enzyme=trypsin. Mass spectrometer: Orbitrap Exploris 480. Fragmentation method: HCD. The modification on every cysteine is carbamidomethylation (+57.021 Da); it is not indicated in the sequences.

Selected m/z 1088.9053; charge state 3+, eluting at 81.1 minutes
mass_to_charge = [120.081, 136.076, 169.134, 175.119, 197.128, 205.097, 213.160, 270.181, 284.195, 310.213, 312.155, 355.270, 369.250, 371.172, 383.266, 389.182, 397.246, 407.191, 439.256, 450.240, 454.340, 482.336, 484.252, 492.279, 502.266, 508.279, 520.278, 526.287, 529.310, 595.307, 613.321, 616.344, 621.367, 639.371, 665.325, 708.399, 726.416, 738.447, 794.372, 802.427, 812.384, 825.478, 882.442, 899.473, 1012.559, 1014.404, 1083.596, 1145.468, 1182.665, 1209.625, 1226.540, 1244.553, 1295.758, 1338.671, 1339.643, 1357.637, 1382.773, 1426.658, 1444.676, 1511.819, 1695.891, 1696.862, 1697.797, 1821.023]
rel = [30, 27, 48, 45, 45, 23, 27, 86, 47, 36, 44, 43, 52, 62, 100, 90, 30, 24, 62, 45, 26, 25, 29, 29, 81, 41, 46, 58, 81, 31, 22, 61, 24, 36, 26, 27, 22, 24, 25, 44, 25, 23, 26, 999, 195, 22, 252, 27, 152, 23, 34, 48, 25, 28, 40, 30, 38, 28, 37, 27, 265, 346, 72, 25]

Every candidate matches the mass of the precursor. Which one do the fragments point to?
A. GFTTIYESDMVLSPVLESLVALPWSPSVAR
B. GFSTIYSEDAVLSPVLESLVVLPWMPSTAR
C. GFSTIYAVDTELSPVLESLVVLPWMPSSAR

GFTTIYESDMVLSPVLESLVALPWSPSVAR, labeled A.

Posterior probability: 99%
Fragment annotation: y1 = 175.119, y5 = 529.310, y6 = 616.344, y7 = 802.427, y8 = 899.473, y8++ = 450.240, y9 = 1012.559, y10 = 1083.596, y11 = 1182.665, y12 = 1295.758, y13 = 1382.773, y14 = 1511.819, y17 = 1821.023, b2 = 205.097, b4 = 407.191, b5 = 520.278, b7 = 812.384, b10 = 1145.468, b11 = 1244.553, b12 = 1357.637, b13 = 1444.676, y8-NH3 = 882.442, y12-H2O++ = 639.371, b4-H2O = 389.182, b5-H2O = 502.266, b6-H2O = 665.325, b7-H2O = 794.372, b11-H2O = 1226.540, b13-H2O = 1426.658, a5 = 492.279, internal PV-CO = 169.134, internal PV = 197.128, internal VL = 213.160, internal LVA = 284.195, internal PVL = 310.213, internal PWS = 371.172, internal VLSP = 397.246, internal PVLE = 439.256, internal PVLES = 526.287, imm(F) = 120.081, imm(Y) = 136.076